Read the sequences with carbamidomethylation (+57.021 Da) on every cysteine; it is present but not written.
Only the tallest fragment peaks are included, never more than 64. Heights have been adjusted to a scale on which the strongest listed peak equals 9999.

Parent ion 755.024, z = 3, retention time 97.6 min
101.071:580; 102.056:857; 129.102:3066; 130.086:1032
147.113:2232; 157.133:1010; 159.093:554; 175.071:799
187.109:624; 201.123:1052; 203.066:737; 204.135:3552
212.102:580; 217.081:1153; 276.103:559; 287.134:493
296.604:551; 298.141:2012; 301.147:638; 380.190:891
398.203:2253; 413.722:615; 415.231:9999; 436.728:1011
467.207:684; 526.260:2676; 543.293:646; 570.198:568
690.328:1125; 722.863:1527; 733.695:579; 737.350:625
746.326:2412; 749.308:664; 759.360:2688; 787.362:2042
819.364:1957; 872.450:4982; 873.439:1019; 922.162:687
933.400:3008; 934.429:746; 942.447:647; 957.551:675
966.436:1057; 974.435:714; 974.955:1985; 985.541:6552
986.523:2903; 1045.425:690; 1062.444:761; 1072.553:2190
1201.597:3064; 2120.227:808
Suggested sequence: DSLGTREILSEENEM[+15.9949]QPNGK, 99%
Chemical formula: C91H151N27O38S
Explained intensity: 79%
Source protein: Long-chain-fatty-acid--CoA ligase 4 (ACSL4, O60488)
Location: 94-113
Organism: Homo sapiens
Residues whose order the peaks leave open: D1-S2, L3-E7, P17-N18
Fragment matches: 101.071 -> Q immonium, 102.056 -> E immonium, 129.102 -> y_1-H2O, 130.086 -> y_1-NH3, 147.113 -> y_1, 175.071 -> a_2, 187.109 -> y_2-NH3, 201.123 -> int(SL), 203.066 -> b_2, 204.135 -> y_2, 212.102 -> int(PN), 217.081 -> int(SE), 276.103 -> int(M[+15.9949]Q), 298.141 -> b_3-H2O, 301.147 -> y_3-NH3, 380.190 -> b_7²⁺, 398.203 -> y_4-NH3, 415.231 -> y_4, 436.728 -> b_8²⁺, 467.207 -> y_8²⁺, 526.260 -> y_5-NH3, 543.293 -> y_5, 690.328 -> y_6, 722.863 -> b_13²⁺, 733.695 -> precursor-CH4SO³⁺, 759.360 -> b_7, 787.362 -> b_14²⁺, 819.364 -> y_7, 872.450 -> b_8, 933.400 -> y_8, 985.541 -> b_9, 1045.425 -> y_9-NH3, 1062.444 -> y_9, 1072.553 -> b_10, 1201.597 -> b_11

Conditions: This sample is of Homo sapiens origin. Recorded for this sample: material: colorectal tissue, microdissected cells (FFPE); clinical group: cancer. Proteolytic enzyme: trypsin. How were the ions fragmented? By HCD.